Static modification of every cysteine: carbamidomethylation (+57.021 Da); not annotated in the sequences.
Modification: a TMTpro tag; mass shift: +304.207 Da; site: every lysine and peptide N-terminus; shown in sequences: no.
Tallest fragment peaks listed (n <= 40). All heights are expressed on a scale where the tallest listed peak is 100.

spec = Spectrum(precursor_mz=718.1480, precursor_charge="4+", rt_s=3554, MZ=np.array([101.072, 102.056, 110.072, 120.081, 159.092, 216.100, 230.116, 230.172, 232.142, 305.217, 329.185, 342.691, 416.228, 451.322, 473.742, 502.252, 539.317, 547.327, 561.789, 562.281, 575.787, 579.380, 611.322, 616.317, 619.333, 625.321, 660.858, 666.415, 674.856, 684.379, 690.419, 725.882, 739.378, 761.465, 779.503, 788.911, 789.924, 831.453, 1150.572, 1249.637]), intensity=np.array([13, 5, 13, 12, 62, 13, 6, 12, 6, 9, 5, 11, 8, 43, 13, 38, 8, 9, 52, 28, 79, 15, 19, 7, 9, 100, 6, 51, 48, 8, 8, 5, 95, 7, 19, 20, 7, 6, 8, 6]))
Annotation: 101.07 imm. Q | 102.06 imm. E | 110.07 imm. H | 120.08 imm. F | 159.09 imm. W | 216.10 int. SQ | 305.22 intact tag | 329.19 int. SQL | 342.69 b3^2 | 416.23 b4^2 | 451.32 y1 | 473.74 b5^2 | 502.25 b6^2 | 575.79 b7^2 | 579.38 y2 | 616.32 b8-18^2 | 625.32 b8^2 | 666.42 y3 | 674.86 b9^2 | 684.38 b3 | 739.38 b10^2 | 779.50 y4 | 788.91 b11^2 | 831.45 b4 | 1150.57 b7 | 1249.64 b8
Top hit: NQHFDGFVVEVWSQLLSQK (99%)
Formula: C120[13C]14H203N29[15N]4O36; Calculated mass: 2868.5420 Da; Bond coverage: 13 of 18; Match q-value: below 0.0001; Protein match: Chitinase domain-containing protein 1 (Chid1, Q922Q9); Location: 183-201; Species: Mus musculus; Residues whose order the peaks leave open: N1-H3, W12-L15

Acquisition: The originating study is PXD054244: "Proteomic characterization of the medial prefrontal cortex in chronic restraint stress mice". The sample material stems from Mus musculus. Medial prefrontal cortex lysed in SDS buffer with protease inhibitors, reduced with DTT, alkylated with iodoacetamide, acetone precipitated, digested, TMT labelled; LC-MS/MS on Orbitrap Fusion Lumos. Sample details: material: medial prefrontal cortex. Cleaved with trypsin. Acquisition was done on Orbitrap Fusion Lumos.